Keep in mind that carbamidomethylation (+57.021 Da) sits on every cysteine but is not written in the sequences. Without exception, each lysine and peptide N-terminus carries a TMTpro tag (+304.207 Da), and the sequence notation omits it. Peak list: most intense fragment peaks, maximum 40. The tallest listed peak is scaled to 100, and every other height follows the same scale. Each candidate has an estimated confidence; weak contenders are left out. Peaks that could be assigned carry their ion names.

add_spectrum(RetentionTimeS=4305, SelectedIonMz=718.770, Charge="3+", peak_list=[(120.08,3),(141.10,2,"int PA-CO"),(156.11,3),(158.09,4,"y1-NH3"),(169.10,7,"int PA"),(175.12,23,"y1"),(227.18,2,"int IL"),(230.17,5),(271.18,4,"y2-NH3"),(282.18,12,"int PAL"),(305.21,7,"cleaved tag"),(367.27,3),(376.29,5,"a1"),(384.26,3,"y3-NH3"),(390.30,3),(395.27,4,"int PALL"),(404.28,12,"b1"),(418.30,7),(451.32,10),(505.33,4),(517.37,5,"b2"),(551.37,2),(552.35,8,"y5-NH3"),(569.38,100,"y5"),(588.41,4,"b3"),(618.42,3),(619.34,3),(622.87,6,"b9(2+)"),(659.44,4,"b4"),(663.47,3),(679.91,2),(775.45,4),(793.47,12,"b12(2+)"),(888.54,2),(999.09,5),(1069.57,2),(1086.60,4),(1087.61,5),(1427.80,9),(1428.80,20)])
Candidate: VIAATNRVDILDPALLR 0.90
Molecular formula: C90[13C]7H169N25[15N]2O27 | Matched intensity: 68% | Backbone bonds with an ion: 7 of 16 | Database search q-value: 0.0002 | Protein: 26S proteasome regulatory subunit 6A (Psmc3, Q63569) | Residues: 328-344 | Taxon: Rattus norvegicus | Precursor neutral mass: 2153.288 Da | Residues whose order the peaks leave open: T5-D9, I10-D12, P13-L16

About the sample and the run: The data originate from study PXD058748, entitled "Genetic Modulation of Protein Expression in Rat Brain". The sample analysed here came from Rattus norvegicus. The sample: material: whole brain. Enzyme: trypsin. The instrument was Orbitrap Fusion, and the fragmentation method was HCD.